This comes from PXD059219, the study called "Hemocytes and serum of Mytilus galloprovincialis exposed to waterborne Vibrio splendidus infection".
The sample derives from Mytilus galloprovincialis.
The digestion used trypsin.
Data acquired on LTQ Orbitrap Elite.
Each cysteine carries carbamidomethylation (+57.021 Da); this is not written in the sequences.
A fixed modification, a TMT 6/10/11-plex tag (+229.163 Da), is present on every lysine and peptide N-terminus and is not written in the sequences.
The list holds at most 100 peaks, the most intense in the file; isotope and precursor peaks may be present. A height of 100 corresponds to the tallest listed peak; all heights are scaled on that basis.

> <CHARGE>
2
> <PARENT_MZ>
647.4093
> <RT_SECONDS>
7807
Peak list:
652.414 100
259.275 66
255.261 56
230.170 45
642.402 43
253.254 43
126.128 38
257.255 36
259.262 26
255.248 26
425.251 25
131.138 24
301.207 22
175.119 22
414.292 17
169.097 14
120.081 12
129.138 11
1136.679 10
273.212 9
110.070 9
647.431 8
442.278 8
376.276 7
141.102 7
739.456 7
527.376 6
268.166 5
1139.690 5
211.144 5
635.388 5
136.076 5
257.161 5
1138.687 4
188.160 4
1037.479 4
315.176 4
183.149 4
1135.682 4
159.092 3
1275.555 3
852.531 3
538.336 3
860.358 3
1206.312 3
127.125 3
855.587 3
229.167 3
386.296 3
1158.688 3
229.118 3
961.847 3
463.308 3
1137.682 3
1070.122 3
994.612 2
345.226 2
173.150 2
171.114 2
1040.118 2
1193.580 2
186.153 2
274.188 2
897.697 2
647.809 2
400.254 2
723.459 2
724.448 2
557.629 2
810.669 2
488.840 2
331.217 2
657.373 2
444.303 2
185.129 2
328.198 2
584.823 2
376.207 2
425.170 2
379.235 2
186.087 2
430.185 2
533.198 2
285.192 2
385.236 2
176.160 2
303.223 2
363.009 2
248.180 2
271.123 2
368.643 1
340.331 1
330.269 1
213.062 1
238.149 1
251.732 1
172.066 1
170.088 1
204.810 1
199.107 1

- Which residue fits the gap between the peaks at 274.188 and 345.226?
  The gap equals 71.038 and corresponds to alanine (A), which has a residue mass of 71.037.

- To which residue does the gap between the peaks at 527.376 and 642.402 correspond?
  The gap equals 115.026 and corresponds to aspartate (D), which has a residue mass of 115.027.

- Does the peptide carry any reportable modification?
  None.

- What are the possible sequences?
  ALIDPLPAVR [very strong, 99%]

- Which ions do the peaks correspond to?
  652.41 = y6 | 230.17 = intact tag | 642.40 = b4 | 126.13 = reporter | 425.25 = y4-NH3 | 131.14 = reporter | 301.21 = b1 | 175.12 = y1 | 414.29 = b2 | 129.14 = reporter | 273.21 = a1 | 442.28 = y4 | 739.46 = b5 | 527.38 = b3 | 268.17 = int PAV | 635.39 = y6-NH3 | 257.16 = y2-NH3 | 538.34 = y5-NH3 | 127.13 = reporter | 386.30 = a2 | 345.23 = y3 | 274.19 = y2 | 328.20 = y3-NH3 | 379.24 = int PLPA

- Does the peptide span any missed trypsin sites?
  It has none.

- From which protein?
  Stalled ribosome sensor GCN1-like HEAT repeats region domain-containing protein (MGAL_10B057936, A0A8B6CHQ8), residues 392 to 401.

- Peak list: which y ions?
  y1, y2, y3, y4 and y6.